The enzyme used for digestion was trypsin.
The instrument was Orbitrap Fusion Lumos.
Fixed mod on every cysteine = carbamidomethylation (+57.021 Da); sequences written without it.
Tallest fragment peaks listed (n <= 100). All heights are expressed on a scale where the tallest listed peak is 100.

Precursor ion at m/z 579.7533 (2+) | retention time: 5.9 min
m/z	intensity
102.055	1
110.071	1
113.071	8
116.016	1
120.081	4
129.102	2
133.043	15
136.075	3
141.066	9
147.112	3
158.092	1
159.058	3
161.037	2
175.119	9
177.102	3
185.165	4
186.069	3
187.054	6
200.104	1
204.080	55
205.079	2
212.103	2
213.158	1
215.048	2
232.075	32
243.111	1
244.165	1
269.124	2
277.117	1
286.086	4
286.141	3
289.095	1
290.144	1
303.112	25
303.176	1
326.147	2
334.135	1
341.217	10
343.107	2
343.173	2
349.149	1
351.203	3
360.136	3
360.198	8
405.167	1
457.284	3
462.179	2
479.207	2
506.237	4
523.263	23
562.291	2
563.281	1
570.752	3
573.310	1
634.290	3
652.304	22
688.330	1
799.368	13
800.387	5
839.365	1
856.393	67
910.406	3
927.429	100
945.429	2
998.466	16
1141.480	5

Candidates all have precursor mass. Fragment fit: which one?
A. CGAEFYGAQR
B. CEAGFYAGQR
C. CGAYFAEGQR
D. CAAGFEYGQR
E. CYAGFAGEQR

The answer is CAAGFEYGQR, option D. Per candidate, the matched b and y ions number 4 for A, 4 for B, 5 for C, 12 for D and 3 for E.

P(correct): 99%
Peak annotations: 175.119 = y1+, 303.176 = y2+, 360.198 = y3+, 523.263 = y4+, 652.304 = y5+, 799.368 = y6+, 856.393 = y7+, 927.429 = y8+, 998.466 = y9+, 232.075 = b2+, 303.112 = b3+, 360.136 = b4+, 158.092 = y1-NH3+, 343.173 = y3-NH3+, 506.237 = y4-NH3+, 634.290 = y5-H2O+, 839.365 = y7-NH3+, 910.406 = y8-NH3+, 133.043 = a1+, 204.080 = a2+, 570.752 = p-H2O++, 200.104 = internal AAG, 277.117 = internal FE, 349.149 = internal YGQ, 102.055 = immonium E, 120.081 = immonium F, 136.075 = immonium Y